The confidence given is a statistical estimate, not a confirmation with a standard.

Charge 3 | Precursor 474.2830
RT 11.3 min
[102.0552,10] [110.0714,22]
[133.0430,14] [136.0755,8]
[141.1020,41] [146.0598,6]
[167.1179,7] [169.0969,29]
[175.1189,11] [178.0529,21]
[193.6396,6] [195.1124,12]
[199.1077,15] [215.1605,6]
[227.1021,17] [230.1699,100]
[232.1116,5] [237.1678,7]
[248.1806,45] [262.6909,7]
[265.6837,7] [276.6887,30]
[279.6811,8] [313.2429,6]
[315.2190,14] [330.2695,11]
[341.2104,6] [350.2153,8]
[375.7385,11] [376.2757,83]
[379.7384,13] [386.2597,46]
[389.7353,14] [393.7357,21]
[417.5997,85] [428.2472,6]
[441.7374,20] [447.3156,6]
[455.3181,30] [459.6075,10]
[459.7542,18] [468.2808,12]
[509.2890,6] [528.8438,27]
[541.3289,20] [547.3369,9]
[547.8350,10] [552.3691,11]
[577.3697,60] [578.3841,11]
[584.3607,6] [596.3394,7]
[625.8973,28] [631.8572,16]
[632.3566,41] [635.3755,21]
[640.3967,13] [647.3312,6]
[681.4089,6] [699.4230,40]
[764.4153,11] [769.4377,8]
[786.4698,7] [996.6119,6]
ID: [TMT6plex]-RATVEC[Carbamidomethyl]VK[TMT6plex]
Match confidence: 98%
Mods: a TMT 6/10/11-plex tag on the N-terminus, carbamidomethylation on C6 and a TMT 6/10/11-plex tag on K8; Molecular formula: C55[13C]8H111N15[15N]2O17S; Monoisotopic mass: 1419.8274 Da; Mass error: -0.1 ppm; Explained intensity: 28%; Backbone bonds with an ion: 5 of 7; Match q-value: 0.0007; Stretches of unproven order: A2-T3, C6-V7
Fragment ions:
[102.0552,10][imm(E)] [110.0714,22][n/a]
[133.0430,14][imm(C(cam))] [136.0755,8][n/a]
[141.1020,41][n/a] [146.0598,6][n/a]
[167.1179,7][n/a] [169.0969,29][n/a]
[175.1189,11][n/a] [178.0529,21][n/a]
[193.6396,6][b1(2+)] [195.1124,12][n/a]
[199.1077,15][n/a] [215.1605,6][n/a]
[227.1021,17][n/a] [230.1699,100][whole tag]
[232.1116,5][n/a] [237.1678,7][n/a]
[248.1806,45][n/a] [262.6909,7][n/a]
[265.6837,7][n/a] [276.6887,30][n/a]
[279.6811,8][b3(2+)] [313.2429,6][n/a]
[315.2190,14][n/a] [330.2695,11][n/a]
[341.2104,6][n/a] [350.2153,8][n/a]
[375.7385,11][n/a] [376.2757,83][y1]
[379.7384,13][n/a] [386.2597,46][n/a]
[389.7353,14][n/a] [393.7357,21][b5(2+)]
[417.5997,85][n/a] [428.2472,6][n/a]
[441.7374,20][n/a] [447.3156,6][n/a]
[455.3181,30][n/a] [459.6075,10][n/a]
[459.7542,18][n/a] [468.2808,12][precursor-18(3+)]
[509.2890,6][y7-18(2+)] [528.8438,27][n/a]
[541.3289,20][b3-17] [547.3369,9][n/a]
[547.8350,10][n/a] [552.3691,11][n/a]
[577.3697,60][n/a] [578.3841,11][n/a]
[584.3607,6][n/a] [596.3394,7][n/a]
[625.8973,28][n/a] [631.8572,16][n/a]
[632.3566,41][n/a] [635.3755,21][y3]
[640.3967,13][b4-17] [647.3312,6][n/a]
[681.4089,6][n/a] [699.4230,40][n/a]
[764.4153,11][y4] [769.4377,8][b5-17]
[786.4698,7][b5] [996.6119,6][n/a]

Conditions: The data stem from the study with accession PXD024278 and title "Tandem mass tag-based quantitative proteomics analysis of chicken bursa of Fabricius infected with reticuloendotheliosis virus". The origin of the sample is Gallus gallus. Recorded for this sample: strain: specific-pathogen-free chicken; material: bursa of Fabricius; fraction: 5. Proteins were subjected to digestion with trypsin. Instrument: Q Exactive Plus; fragmentation: HCD.